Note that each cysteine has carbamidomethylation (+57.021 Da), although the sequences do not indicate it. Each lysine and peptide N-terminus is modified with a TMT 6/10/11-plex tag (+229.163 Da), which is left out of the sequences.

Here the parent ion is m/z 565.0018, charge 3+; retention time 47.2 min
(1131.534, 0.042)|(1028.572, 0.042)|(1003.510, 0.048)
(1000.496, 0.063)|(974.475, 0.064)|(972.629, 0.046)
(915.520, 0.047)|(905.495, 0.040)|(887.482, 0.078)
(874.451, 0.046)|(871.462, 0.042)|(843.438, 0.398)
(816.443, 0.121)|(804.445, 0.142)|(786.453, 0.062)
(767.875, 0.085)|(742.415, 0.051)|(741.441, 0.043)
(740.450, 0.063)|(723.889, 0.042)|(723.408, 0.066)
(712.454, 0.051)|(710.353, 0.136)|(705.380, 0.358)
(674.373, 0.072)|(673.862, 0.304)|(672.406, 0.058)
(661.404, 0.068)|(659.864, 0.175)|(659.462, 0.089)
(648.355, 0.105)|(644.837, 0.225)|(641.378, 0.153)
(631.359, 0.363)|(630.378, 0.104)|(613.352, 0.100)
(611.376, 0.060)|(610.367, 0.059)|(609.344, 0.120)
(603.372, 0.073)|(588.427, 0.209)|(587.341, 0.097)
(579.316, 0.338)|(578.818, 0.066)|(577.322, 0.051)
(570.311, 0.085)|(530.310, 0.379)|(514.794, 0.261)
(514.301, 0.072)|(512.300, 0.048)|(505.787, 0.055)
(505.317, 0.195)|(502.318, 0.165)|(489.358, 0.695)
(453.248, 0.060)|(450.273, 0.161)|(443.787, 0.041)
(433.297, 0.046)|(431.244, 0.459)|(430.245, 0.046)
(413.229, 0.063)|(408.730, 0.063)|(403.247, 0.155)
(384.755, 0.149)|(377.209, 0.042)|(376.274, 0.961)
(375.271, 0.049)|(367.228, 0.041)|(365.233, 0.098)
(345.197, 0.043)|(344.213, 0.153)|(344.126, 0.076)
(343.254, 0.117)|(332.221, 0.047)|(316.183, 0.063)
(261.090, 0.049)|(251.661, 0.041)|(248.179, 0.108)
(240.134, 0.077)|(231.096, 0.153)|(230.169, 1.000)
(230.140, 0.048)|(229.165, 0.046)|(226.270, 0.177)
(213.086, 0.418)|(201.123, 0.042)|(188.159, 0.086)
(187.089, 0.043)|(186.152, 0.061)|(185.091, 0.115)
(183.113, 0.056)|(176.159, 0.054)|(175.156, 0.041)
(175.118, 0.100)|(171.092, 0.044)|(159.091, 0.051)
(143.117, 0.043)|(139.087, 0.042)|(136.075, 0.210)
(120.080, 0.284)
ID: M[+15.9949]LSAGVTEAVLK
P(correct): 0.99
Precursor error: -3.6 ppm; Matched intensity: 30%; Protein match: Rap1 GTPase-GDP dissociation stimulator 1 (RAP1GDS1, P52306); Residues: 398-409; Protein's organism: Homo sapiens
What each peak is: intact tag (230.169); y1 (376.274); b1 (377.209); y2 (489.358); b3 (577.322); y3 (588.427); b5-CH4SO (641.378); b4 (648.355); y4 (659.462); b5 (705.380); b6-CH4SO (740.450); b6 (804.445); b7-H2O (887.482); b7 (905.495)

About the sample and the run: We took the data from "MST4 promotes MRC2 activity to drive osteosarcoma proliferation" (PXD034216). The analysed material came from Homo sapiens. Sample conditions: strain: SaOS-2; material: osteosarcoma cells; tmt mix: MST4 overexpression and empty vector control, three replicates each. Protein digestion was performed with trypsin. Peptides were fragmented with HCD and the spectra were recorded on Orbitrap Fusion.